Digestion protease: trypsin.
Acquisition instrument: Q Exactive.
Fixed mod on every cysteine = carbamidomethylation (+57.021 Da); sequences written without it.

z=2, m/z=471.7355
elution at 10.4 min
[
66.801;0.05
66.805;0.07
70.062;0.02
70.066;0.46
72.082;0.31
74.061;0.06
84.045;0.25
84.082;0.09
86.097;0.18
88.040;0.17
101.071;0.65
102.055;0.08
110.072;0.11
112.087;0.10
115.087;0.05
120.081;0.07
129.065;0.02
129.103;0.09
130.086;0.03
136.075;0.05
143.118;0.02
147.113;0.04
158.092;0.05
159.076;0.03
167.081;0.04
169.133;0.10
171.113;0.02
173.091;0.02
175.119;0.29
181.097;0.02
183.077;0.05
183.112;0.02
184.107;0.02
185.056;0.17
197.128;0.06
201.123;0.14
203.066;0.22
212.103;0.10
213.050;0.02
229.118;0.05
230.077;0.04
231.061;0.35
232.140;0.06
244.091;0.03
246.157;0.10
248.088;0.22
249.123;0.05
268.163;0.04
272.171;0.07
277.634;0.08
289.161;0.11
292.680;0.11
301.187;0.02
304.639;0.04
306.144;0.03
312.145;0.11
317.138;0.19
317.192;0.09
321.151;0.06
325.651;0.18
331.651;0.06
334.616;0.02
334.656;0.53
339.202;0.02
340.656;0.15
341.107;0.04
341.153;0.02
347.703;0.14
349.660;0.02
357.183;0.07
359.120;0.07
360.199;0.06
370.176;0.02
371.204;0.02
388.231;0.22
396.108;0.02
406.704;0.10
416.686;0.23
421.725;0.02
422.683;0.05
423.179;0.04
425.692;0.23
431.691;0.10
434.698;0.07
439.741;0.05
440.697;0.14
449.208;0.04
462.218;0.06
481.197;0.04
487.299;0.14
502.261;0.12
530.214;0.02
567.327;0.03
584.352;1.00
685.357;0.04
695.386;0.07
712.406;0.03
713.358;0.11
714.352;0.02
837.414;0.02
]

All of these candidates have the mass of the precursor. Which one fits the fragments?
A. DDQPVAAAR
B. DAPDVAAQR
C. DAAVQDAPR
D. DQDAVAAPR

Select A (DDQPVAAAR).

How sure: almost certain, 99%
Annotated peaks: {"Imm-P": 70.066, "Imm-V": 72.082, "Imm-Q-NH3": 84.045, "a(1)": 88.040, "Imm-Q": 101.071, "Imm-R-NH3": 112.087, "y(1)-NH3": 158.092, "y(1)": 175.119, "a(2)": 203.066, "b(2)-H2O": 213.050, "b(2)": 231.061, "y(2)": 246.157, "internal-PVA": 268.163, "y(6)^2": 292.680, "y(3)": 317.192, "internal-PVAA": 339.202, "b(3)-H2O": 341.107, "b(3)": 359.120, "y(4)-NH3": 371.204, "y(4)": 388.231, "y(5)": 487.299, "y(6)-NH3": 567.327, "y(6)": 584.352, "y(7)-NH3": 695.386, "y(7)": 712.406}